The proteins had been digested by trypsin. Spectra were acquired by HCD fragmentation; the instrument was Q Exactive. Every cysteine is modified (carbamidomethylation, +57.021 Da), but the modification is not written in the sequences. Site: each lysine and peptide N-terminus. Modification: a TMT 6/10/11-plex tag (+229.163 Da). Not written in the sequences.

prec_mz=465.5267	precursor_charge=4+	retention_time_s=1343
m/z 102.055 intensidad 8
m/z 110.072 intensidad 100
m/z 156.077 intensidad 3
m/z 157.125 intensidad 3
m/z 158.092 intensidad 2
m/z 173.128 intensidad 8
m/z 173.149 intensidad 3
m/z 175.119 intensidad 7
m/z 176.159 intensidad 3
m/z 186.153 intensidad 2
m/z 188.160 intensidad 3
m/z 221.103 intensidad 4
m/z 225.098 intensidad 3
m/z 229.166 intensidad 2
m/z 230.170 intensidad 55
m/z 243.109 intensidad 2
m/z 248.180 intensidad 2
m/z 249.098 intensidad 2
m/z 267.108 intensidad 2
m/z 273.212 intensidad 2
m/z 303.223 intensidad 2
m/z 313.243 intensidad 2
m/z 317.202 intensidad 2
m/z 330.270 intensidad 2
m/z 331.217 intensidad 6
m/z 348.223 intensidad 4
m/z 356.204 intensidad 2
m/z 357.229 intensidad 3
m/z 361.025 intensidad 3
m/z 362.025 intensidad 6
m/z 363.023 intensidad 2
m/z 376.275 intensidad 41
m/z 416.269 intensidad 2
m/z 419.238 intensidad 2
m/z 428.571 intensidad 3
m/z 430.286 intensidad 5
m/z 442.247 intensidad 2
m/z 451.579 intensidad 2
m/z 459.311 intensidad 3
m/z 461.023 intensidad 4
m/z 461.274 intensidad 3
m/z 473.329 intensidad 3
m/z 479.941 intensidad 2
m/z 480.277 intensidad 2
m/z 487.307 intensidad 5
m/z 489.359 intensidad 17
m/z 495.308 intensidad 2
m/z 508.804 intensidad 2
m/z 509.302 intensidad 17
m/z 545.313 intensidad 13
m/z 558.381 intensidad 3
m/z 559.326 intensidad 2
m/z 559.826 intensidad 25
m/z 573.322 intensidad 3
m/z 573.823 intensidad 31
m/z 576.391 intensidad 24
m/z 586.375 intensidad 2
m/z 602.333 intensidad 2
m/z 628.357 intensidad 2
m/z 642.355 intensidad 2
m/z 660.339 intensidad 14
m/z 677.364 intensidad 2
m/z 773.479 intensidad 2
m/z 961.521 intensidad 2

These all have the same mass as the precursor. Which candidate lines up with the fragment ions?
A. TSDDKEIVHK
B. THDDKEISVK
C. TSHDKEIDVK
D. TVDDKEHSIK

Answer: D
Count of matched b and y ions: 2 for A, 2 for B, 2 for C and 12 for D.

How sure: 99%
Fragment annotation:
mz,ion
376.28,y1 +K
489.36,y2 +I
576.39,y3 +S
357.23,y4²⁺ +H
331.22,b1 +T
430.29,b2 +V
545.31,b3 +D
660.34,b4 +D
509.30,b5²⁺ +K
573.82,b6²⁺ +E
642.36,b7²⁺ +H
428.57,b7³⁺
558.38,y3-H2O
348.22,y4-H2O²⁺
303.22,a1
461.02,prec-H2O⁴⁺
461.27,prec-NH3⁴⁺
225.10,int(HS)
249.10,int(EH-H2O)
267.11,int(EH)
459.31,int(KE-CO)
487.31,int(KE)
602.33,int(DKE)
102.06,E immonium
110.07,H immonium
230.17,cleaved tag